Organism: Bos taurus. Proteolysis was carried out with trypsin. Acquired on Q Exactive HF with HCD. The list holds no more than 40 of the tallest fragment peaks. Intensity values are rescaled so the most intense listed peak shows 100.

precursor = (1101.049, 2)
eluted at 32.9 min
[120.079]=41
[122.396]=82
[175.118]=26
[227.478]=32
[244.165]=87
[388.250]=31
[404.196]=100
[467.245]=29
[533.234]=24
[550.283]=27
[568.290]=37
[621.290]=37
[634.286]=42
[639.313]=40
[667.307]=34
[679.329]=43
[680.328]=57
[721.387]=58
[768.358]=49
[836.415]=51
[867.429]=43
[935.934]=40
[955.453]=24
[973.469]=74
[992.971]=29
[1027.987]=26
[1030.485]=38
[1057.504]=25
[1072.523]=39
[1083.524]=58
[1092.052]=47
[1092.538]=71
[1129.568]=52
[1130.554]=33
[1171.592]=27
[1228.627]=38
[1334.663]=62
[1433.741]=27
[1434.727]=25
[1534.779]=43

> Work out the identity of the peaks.
immonium F = 120.079; y4 = 388.250; a7 = 639.313; b7 = 667.307; y7 = 721.387; b8 = 768.358; y8 = 836.415; b9 = 867.429; b18²⁺ = 935.934; y9-H2O = 955.453; y9 = 973.469; b20²⁺ = 1027.987; b10 = 1030.485; y10 = 1072.523; precursor-H2O²⁺ = 1092.052; precursor-NH3²⁺ = 1092.538; b11 = 1129.568; y11 = 1171.592; b12 = 1228.627; y12 = 1334.663; y13 = 1433.741; y14 = 1534.779

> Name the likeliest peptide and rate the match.
  SGISQGHTVYVVHDGFEGLAK (secure)

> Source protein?
ATP-dependent 6-phosphofructokinase, liver type (PFKL, A1A4J1), residues 424 to 444.

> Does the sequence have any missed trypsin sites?
No missed sites.

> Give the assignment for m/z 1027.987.
The ion b20²⁺ gives the peak at m/z 1027.987; it corresponds to the first 20 residues (SGISQGHTVYVVHDGFEGLA), charge 2+.

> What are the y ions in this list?
y4, y7, y8, y9, y10, y11, y12, y13 and y14.